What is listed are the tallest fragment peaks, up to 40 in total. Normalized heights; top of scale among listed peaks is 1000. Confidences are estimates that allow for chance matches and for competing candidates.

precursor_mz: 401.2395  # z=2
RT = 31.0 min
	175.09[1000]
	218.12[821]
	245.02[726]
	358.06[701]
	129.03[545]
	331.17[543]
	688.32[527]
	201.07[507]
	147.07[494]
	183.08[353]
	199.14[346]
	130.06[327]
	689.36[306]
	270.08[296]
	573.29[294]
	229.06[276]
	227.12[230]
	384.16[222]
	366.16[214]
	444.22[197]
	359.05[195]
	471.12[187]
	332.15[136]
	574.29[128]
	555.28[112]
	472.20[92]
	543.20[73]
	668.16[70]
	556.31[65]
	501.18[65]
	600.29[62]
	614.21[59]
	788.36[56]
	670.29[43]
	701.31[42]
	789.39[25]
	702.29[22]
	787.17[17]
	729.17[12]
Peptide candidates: {"LDEILAK": 0.98}
PTMs: none; Elemental formula: C36H64N8O12; Monoisotopic mass: 800.4644 Da; Error: +0.1 ppm; Matched intensity: 57%; Bond coverage: 6 of 6; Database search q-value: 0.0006; Stretches of unproven order: none
What each peak is:
m/z 218.12: y2
m/z 358.06: b3
m/z 129.03: y1-H2O
m/z 331.17: y3
m/z 688.32: y6
m/z 201.07: a2
m/z 147.07: y1
m/z 689.36: y6 isotope
m/z 573.29: y5
m/z 229.06: b2
m/z 444.22: y4
m/z 359.05: b3 isotope
m/z 471.12: b4
m/z 574.29: y5 isotope
m/z 555.28: y5-H2O
m/z 670.29: y6-H2O

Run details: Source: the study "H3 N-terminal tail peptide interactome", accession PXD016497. The sample is from Xenopus laevis. Sample details: material: egg extract; extract: biotinylated H3.3 N-terminal tail peptide pull-down, streptavidin beads. Digestion: trypsin. Spectra were acquired by HCD fragmentation; the instrument was Orbitrap Fusion. Fragment tolerance: 0.5 m/z.